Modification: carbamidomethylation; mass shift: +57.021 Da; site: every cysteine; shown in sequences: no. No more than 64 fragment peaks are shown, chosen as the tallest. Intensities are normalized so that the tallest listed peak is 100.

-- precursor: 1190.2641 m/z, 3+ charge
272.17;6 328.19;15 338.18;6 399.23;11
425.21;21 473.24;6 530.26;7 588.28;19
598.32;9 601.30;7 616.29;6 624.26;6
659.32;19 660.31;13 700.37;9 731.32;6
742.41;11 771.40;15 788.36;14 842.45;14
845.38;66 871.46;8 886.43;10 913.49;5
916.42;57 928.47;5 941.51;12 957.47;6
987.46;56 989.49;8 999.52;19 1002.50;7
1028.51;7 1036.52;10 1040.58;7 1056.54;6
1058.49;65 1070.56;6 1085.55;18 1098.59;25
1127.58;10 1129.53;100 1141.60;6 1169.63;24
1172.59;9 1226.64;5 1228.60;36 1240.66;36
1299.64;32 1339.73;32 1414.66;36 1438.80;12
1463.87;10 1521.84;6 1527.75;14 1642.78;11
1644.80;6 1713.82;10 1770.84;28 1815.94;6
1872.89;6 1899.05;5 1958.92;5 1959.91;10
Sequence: LVDAPFVEGAVAAVVTASTGADLDAVAAAAGEAYSYR (confident)
Mods: none; Precursor mass error: -0.8 ppm; Taxon: Streptomyces rimosus; Neutral mass: 3567.770 Da; Residues the ladder does not order: L1-D3, P5-V7, G9-A10, T16-A17, S18-T19, Y36-R37
Peak identities: b_3 = 328.19; y_2 = 338.18; b_4 = 399.23; y_3 = 425.21; int. PFVE = 473.24; int. PFVEG = 530.26; y_4 = 588.28; int. PFVEGA = 601.30; y_5 = 659.32; b_7 = 742.41; y_6 = 788.36; y_7 = 845.38; b_8 = 871.46; y_8 = 916.42; y_9 = 987.46; b_10 = 999.52; y_10 = 1058.49; b_11 = 1098.59; y_11 = 1129.53; b_12 = 1169.63; y_12 = 1228.60; b_13 = 1240.66; y_13 = 1299.64; b_14 = 1339.73; y_14 = 1414.66; b_15 = 1438.80; b_16-H2O = 1521.84; y_15 = 1527.75; y_16 = 1642.78; y_17 = 1713.82; y_18 = 1770.84; y_20 = 1958.92

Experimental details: The sample analysed here came from Streptomyces rimosus subsp. rimosus. Recorded for this sample: material: cells. The digesting enzyme was trypsin. Instrument of acquisition: Q Exactive HF. Multiply charged fragments may be listed at their singly charged m/z, since the data were charge-deconvoluted.